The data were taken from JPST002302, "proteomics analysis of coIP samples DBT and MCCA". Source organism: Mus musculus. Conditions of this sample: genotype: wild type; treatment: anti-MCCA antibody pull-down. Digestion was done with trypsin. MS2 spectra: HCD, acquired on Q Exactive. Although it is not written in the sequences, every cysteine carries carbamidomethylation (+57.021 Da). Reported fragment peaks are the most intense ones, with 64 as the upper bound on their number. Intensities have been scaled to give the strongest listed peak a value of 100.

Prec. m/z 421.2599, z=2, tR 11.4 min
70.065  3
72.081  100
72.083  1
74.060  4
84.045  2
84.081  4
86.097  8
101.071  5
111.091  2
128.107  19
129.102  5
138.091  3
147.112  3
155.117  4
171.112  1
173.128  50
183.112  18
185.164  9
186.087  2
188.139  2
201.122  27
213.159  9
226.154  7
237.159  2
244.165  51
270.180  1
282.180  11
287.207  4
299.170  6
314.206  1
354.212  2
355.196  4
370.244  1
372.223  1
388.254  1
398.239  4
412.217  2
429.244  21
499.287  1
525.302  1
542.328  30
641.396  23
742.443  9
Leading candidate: none found